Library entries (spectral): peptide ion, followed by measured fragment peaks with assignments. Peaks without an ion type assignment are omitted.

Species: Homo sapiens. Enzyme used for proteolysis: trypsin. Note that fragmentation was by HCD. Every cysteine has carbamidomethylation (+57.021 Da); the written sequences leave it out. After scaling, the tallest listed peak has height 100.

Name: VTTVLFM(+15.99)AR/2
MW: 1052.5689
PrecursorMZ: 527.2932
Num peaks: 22
120.081 7 immonium F
173.129 80 a2
175.120 18 y1
183.113 39 b2-H2O
185.166 4 internal-VL-CO
201.124 33 b2
213.161 4 internal-VL
246.158 5 y2
284.161 41 b3-H2O
302.172 7 b3
329.195 4 y3-CH4SO
383.231 8 b4-H2O
393.192 6 y3
476.264 54 y4-CH4SO
540.262 69 y4
589.348 81 y5-CH4SO
653.345 100 y5
688.417 30 y6-CH4SO
752.413 26 y6
789.464 55 y7-CH4SO
853.459 23 y7
890.513 6 y8-CH4SO
Certainty: 0.99

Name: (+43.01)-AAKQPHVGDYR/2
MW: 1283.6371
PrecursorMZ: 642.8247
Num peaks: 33
136.075 3 immonium Y
158.092 2 a2
175.119 10 y1
200.139 3 internal-AK
207.124 2 internal-PH-CO
235.118 10 internal-PH
257.161 2 internal-KQ
297.155 5 b3-NH3
314.182 16 b3
321.155 3 y2-NH3
334.187 2 internal-PHV
338.182 69 y2
373.682 7 y6++
409.181 2 internal-HVGD
422.208 12 y7++
425.214 2 b4-NH3
442.240 2 b4
477.231 4 y8-H2O++
477.724 5 y8-NH3++
506.234 10 internal-PHVGD
510.229 11 y4
609.298 10 y5
634.314 2 prec-NH3++
746.356 10 y6
825.399 2 y7-H2O
826.384 5 y7-NH3
843.409 100 y7
930.442 2 b9-NH3
947.465 2 b9
953.455 3 y8-H2O
954.438 8 y8-NH3
971.467 12 y8
1099.562 2 y9
Certainty: 0.99

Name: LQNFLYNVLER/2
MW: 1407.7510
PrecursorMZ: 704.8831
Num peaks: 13
120.081 5 immonium F
136.076 6 immonium Y
175.119 8 y1
225.123 11 b2-NH3
242.151 49 b2
243.108 7 internal-QN
356.195 6 b3
630.358 24 y5
639.339 7 y10-H2O++
793.424 72 y6
906.507 59 y7
1053.581 23 y8
1167.619 100 y9
Certainty: 0.99